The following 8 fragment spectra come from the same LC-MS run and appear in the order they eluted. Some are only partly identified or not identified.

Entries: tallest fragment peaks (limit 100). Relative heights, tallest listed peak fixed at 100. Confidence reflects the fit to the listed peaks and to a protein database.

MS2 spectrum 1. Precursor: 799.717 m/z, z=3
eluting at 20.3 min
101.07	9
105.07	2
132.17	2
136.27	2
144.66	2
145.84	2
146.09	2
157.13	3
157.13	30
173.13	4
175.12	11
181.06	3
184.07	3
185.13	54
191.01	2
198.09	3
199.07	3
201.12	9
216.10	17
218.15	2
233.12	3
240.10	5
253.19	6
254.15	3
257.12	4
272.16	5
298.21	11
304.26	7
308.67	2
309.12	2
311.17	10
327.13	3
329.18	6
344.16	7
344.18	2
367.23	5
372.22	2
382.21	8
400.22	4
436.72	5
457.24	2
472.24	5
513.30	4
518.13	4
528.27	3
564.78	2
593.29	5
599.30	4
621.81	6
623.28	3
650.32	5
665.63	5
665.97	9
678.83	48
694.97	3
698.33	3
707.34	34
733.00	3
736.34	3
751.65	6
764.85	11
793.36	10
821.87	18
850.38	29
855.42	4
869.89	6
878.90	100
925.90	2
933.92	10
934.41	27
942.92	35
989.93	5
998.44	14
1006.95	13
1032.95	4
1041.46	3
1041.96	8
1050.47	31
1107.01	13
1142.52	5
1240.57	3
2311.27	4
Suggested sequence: IALSQQGGGGDGGGGGGGAAGGAAGGGNRR (more likely than not); alternatively IALSQQGGGGGDGGGGGGAAGGAAGGGNRR (less likely)
Precursor neutral mass: 2396.129 Da
Marked peaks for the leading candidate:
101.07	Q immonium
157.13	a2
173.13	int. LS-CO
175.12	y1
185.13	b2
198.09	int. SQ-H2O
201.12	int. LS
216.10	int. SQ
254.15	int. ALS-H2O
257.12	int. QQ
272.16	int. ALS
298.21	b3
308.67	y6²⁺
311.17	int. LSQ-H2O
329.18	int. LSQ
344.16	int. SQQ
344.18	y7²⁺
367.23	b4-H2O
400.22	int. ALSQ
436.72	y10²⁺
457.24	int. LSQQ
472.24	y11²⁺
513.30	b5
564.78	y14²⁺
593.29	y15²⁺
599.30	y6-NH3
621.81	y16²⁺
650.32	y17²⁺
678.83	y18²⁺
707.34	y19²⁺
764.85	y20²⁺
793.36	y21²⁺
821.87	y22²⁺
850.38	y23²⁺
855.42	y10-NH3
869.89	y24-H2O²⁺
878.90	y24²⁺
933.92	y25-H2O²⁺
934.41	y25-NH3²⁺
942.92	y25²⁺
998.44	y26-NH3²⁺
1006.95	y26²⁺
1041.46	y27-H2O²⁺
1041.96	y27-NH3²⁺
1050.47	y27²⁺
1107.01	y28²⁺
1142.52	y29²⁺

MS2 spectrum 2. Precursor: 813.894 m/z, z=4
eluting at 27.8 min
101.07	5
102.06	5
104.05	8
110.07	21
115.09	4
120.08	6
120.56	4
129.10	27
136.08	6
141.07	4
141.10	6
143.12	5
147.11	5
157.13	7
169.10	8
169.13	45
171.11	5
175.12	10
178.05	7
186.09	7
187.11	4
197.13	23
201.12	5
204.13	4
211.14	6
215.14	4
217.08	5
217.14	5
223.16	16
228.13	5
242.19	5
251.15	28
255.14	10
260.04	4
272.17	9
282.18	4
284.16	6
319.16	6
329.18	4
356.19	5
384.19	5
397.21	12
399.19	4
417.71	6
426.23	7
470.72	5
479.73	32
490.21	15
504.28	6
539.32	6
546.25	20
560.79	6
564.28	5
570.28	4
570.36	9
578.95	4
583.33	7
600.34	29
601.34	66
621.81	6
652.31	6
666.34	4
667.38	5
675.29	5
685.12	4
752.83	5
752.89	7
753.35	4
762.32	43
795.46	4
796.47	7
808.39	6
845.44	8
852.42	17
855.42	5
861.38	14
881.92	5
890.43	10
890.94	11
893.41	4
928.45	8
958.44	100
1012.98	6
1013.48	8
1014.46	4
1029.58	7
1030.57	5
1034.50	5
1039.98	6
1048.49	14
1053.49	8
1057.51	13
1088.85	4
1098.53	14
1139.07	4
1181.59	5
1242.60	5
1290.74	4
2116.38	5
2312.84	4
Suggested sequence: HLGNTETVSNKPTGQGSAMGGAVVPVSEGGC(cam)PR as its M+1 isotope (almost certain)
Bonds covered: 18 of 32
Precursor neutral mass: 3251.547 Da (M+1 peak)
Marked peaks:
101.07	Q immonium
102.06	E immonium
104.05	M immonium
110.07	H immonium
143.12	int. LG-CO
169.10	int. VS-H2O
169.13	int. VP-CO
171.11	int. LG
175.12	y1
186.09	int. GQ
187.11	int. VS
197.13	int. VP
201.12	int. TV
217.08	int. SE
223.16	a2
228.13	int. GAV
251.15	b2
255.14	y2-NH3
272.17	y2
284.16	int. PVS
384.19	int. PTGQ
417.71	b8-H2O²⁺
470.72	y9-H2O²⁺
479.73	y9²⁺
546.25	y5
570.28	b17³⁺
652.31	b6
675.29	y6
753.35	b7
762.32	y7
852.42	b8
861.38	y8
881.92	b18-NH3²⁺
890.43	b18²⁺
890.94	b18²⁺ isotope
958.44	y9
1012.98	b21²⁺
1013.48	b21²⁺ isotope
1039.98	b22-NH3²⁺
1048.49	b22²⁺
1053.49	b10
1057.51	y10
1181.59	b11

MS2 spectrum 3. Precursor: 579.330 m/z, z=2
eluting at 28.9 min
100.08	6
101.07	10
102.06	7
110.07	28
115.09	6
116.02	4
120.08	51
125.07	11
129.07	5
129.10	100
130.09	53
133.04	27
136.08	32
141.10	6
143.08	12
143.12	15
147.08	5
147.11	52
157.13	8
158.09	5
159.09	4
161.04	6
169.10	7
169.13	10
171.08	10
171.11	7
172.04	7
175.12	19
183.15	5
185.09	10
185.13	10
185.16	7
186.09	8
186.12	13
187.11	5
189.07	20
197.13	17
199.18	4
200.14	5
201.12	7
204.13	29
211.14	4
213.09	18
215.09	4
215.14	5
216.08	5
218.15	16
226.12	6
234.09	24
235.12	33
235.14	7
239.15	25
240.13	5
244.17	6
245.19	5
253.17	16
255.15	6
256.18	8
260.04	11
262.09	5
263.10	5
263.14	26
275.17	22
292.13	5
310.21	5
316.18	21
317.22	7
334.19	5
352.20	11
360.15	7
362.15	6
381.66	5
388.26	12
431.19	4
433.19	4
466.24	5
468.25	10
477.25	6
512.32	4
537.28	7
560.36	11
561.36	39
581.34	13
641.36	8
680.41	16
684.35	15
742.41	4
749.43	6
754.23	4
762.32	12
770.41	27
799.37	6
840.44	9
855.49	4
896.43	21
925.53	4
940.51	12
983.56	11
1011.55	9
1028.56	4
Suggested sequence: VRPDLVC(cam)LGK as its M+1 isotope (almost certain)
Bonds covered: 7 of 9
Precursor neutral mass: 1156.645 Da (M+1 peak)
Marked peaks:
129.10	y1-H2O
130.09	y1-NH3
133.04	C(cam) immonium
147.11	y1
186.12	y2-H2O
187.11	y2-NH3
204.13	y2
239.15	b2-NH3
256.18	b2
317.22	y3
468.25	b4
477.25	y4
581.34	b5
680.41	b6
840.44	b7

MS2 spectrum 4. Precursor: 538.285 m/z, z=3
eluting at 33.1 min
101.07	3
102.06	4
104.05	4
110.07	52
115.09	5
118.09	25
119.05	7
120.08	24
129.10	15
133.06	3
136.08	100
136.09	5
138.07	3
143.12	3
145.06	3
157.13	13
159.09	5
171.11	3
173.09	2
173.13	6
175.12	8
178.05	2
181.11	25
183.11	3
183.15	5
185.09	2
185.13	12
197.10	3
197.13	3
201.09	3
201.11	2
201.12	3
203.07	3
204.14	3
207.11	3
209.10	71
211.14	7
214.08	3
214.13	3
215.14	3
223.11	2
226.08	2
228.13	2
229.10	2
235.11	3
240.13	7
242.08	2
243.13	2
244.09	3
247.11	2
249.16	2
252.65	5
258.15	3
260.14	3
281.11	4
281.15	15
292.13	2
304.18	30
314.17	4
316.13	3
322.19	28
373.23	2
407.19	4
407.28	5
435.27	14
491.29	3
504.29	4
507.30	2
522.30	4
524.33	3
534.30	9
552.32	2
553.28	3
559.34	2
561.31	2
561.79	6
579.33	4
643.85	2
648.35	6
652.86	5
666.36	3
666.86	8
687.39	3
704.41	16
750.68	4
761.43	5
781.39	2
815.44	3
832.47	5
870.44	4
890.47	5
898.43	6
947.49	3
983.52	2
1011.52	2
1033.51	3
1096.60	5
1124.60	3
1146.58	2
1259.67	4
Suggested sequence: HALISGSDQGRPLYV (almost certain)
Bonds covered: 11 of 14
Precursor neutral mass: 1611.833 Da
Marked peaks:
101.07	Q immonium
110.07	H immonium
118.09	y1
136.08	Y immonium
145.06	int. SG
157.13	int. AL-CO
173.13	int. IS-CO
181.11	a2
183.11	int. IS-H2O
183.15	int. PL-CO
185.13	int. AL
201.12	int. IS
203.07	int. SD
209.10	b2
211.14	int. PL
214.13	int. GR
240.13	int. ISG-H2O
244.09	int. DQ
252.65	b5-H2O²⁺
258.15	int. ISG
281.15	y2
304.18	b3-H2O
322.19	b3
407.28	a4
435.27	b4
491.29	y4
504.29	b5-H2O
522.30	b5
553.28	b11-NH3²⁺
561.31	b6-H2O
561.79	b11²⁺
579.33	b6
648.35	b7-H2O
666.36	b7
666.86	b13²⁺
704.41	y6
781.39	b8
815.44	y7-NH3
832.47	y7
947.49	y8

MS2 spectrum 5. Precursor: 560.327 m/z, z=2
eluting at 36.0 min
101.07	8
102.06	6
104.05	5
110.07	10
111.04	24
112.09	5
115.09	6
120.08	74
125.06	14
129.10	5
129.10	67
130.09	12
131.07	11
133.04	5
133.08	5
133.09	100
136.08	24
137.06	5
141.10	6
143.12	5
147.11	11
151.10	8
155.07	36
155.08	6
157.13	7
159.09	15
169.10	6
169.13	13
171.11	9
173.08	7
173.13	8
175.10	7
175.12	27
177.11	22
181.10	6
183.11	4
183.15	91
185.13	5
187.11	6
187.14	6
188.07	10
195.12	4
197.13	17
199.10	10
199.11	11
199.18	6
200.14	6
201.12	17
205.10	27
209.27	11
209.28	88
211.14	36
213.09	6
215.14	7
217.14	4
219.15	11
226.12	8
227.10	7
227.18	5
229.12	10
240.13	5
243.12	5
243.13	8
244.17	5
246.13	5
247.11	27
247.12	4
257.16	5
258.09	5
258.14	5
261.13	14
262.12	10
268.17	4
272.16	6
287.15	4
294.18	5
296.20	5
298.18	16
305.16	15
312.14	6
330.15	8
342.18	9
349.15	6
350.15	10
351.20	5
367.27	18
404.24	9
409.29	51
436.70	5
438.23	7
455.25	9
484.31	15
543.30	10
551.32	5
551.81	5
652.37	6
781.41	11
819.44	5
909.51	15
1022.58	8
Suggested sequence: PLKETISGFK (highly likely)
Bonds covered: 9 of 9
Precursor neutral mass: 1118.639 Da
Marked peaks:
102.06	E immonium
120.08	F immonium
129.10	y1-H2O
130.09	y1-NH3
147.11	y1
183.15	a2
211.14	b2
240.13	int. ISG-H2O
258.14	int. ISG
294.18	y2
351.20	y3
438.23	y4
455.25	y8²⁺
551.32	y5
551.81	precursor-NH3²⁺
652.37	y6
781.41	y7
909.51	y8
1022.58	y9

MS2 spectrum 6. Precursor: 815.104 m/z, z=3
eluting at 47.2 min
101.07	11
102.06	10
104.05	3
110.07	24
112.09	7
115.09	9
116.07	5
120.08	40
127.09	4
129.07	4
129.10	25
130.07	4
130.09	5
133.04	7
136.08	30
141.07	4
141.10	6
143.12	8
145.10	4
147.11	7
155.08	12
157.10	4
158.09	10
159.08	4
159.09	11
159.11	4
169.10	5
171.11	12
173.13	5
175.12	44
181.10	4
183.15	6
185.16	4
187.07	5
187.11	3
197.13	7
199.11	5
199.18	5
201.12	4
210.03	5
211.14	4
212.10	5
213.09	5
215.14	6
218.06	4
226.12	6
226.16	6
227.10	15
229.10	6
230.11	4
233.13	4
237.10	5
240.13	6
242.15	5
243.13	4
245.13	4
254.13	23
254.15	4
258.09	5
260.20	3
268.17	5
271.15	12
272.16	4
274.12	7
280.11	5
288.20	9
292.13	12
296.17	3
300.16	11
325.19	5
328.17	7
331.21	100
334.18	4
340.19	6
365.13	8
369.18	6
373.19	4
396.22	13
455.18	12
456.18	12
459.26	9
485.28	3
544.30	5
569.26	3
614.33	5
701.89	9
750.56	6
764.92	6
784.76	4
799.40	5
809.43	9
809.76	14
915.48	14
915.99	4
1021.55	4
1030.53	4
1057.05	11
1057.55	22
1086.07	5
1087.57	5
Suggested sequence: NRLTEGQLEAFLRPC(cam)IVN(deam)GVR (more likely than not)
Precursor neutral mass: 2442.290 Da
Marked peaks:
101.07	Q immonium
102.06	E immonium
112.09	R-NH3 immonium
120.08	F immonium
133.04	C(cam) immonium
158.09	y1-NH3
175.12	y1
254.13	b2-NH3
271.15	b2
331.21	y3
373.19	int. C(cam)IV
485.28	b4
614.33	b5
701.89	y12²⁺
764.92	b13²⁺
799.40	b7
809.43	precursor-NH3³⁺
809.76	precursor-NH3³⁺ isotope
915.48	y8
1030.53	y18²⁺
1057.05	b18²⁺
1057.55	b18²⁺ isotope

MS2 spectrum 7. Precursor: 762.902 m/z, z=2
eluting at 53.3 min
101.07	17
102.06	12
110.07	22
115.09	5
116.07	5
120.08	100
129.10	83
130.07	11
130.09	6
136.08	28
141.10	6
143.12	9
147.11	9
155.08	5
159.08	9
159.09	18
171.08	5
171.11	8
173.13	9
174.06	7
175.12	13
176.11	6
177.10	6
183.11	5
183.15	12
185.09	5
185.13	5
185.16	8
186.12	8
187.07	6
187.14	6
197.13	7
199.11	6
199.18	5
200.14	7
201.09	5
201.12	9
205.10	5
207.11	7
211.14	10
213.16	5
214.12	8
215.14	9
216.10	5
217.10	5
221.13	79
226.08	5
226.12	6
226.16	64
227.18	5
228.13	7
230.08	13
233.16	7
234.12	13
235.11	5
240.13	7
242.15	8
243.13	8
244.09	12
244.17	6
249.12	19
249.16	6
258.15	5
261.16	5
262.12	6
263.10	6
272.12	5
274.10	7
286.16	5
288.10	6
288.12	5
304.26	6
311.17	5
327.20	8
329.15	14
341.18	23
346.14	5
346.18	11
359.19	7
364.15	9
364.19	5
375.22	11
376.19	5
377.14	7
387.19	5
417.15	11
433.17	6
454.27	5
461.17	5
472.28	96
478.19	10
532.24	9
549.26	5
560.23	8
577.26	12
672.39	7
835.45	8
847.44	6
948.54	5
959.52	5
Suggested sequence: TFDNVIYSIPKDL (almost certain)
Bonds covered: 8 of 12
Precursor neutral mass: 1523.789 Da
Marked peaks:
120.08	F immonium
136.08	Y immonium
221.13	a2
249.12	b2
327.20	int. NVI
329.15	int. DNV
341.18	int. PKD
346.14	b3-H2O
346.18	int. IYS-H2O
364.15	b3
364.19	int. IYS
375.22	y3
377.14	int. FDN
454.27	y4-H2O
461.17	b4-NH3
472.28	y4
478.19	b4
549.26	a5
560.23	b5-NH3
577.26	b5
672.39	y6
835.45	y7
948.54	y8

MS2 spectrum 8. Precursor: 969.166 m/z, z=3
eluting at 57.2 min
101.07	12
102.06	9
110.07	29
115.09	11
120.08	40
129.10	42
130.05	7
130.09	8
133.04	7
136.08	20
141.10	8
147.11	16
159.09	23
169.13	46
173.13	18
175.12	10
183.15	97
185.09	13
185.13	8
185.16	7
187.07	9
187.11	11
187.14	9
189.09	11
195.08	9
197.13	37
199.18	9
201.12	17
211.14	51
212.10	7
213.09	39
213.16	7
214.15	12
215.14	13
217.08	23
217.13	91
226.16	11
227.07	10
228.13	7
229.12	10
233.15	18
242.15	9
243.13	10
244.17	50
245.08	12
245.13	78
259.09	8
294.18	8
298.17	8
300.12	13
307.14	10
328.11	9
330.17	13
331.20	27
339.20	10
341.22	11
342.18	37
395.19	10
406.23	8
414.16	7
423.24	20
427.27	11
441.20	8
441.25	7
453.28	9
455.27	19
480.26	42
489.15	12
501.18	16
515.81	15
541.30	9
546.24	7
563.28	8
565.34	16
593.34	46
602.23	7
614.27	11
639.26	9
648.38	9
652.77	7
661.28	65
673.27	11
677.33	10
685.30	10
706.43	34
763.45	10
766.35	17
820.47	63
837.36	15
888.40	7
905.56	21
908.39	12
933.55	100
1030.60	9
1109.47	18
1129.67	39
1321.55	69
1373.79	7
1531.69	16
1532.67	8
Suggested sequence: SVVHGILGGIPVPFPLPDSNAC(cam)NTMSPK as its M+1 isotope (almost certain)
Bonds covered: 20 of 27
Precursor neutral mass: 2904.476 Da (M+1 peak)
Marked peaks:
110.07	H immonium
120.08	F immonium
129.10	y1-H2O
130.09	y1-NH3
133.04	C(cam) immonium
147.11	y1
169.13	int. PV-CO
183.15	int. IP-CO
185.09	int. SP
187.11	b2
197.13	int. PV
211.14	int. IP
213.09	int. PD
217.13	int. PF-CO
226.16	y2-H2O
228.13	int. LGG
244.17	y2
245.13	int. PF
294.18	int. PVP
300.12	int. PDS
330.17	y6-H2O²⁺
331.20	y3
341.22	int. GILG
342.18	int. PFP
414.16	int. PDSN
423.24	b4
441.25	int. PVPF
455.27	int. PFPL
480.26	b5
515.81	b11²⁺
546.24	y10-H2O²⁺
563.28	y5
565.34	b12²⁺
593.34	b6
652.77	y12-NH3²⁺
661.28	y12²⁺
677.33	y6
706.43	b7
763.45	b8
766.35	y14²⁺
820.47	b9
837.36	y7
888.40	y16²⁺
905.56	a10
908.39	y8
933.55	b10
1030.60	b11
1109.47	y10
1129.67	b12
1321.55	y12
1373.79	b14
1531.69	y14

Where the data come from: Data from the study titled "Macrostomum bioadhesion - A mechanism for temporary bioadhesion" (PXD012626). The sample is from Macrostomum lignano. Proteolysis: trypsin. Spectra from Q Exactive, fragmentation method HCD.